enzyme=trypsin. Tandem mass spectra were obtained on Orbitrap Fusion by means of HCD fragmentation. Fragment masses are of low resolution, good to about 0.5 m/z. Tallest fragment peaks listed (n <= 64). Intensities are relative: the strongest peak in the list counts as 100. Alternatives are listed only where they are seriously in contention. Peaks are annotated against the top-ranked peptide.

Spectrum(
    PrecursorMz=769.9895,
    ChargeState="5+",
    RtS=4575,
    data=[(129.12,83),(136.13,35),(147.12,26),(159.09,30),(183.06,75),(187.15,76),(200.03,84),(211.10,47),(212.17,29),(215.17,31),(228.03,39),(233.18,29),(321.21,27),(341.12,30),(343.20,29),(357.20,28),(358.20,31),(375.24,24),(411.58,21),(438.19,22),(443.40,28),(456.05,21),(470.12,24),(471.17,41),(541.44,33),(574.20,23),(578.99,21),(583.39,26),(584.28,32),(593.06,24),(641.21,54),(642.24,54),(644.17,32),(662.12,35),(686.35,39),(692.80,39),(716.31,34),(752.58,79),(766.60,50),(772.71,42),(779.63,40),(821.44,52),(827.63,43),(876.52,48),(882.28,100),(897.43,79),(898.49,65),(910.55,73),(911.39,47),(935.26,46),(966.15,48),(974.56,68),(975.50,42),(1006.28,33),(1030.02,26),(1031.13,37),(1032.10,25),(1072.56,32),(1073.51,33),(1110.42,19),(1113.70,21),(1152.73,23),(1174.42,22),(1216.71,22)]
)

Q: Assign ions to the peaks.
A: y23^3+ at 882.28 | a2 at 200.03 | y1-18 at 129.12 | y16^2+ at 910.55 | b8 or y17^2+ at 974.56 | y8 at 821.44 | parent-18^5+ at 766.60 | b2 at 228.03 | y18^2+ at 1031.13 | imm W at 159.09 | b3-18 at 357.20 | y3 at 321.21 | y1 at 147.12 | b3 at 375.24 | y20^2+ at 1152.73 | y11 at 1174.42 | y8^2+ at 411.58

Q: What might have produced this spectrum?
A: QVFLATWKDIPNENELQFQIKECHLNADTVSSK
Match probability: 99%

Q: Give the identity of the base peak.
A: The peak at m/z 882.28 is the ion y23^3+, which here means the last 23 residues (PNENELQFQIKECHLNADTVSSK), charge 3+.

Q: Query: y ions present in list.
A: y1, y3, y8, y11, y16, y18, y20 and y23.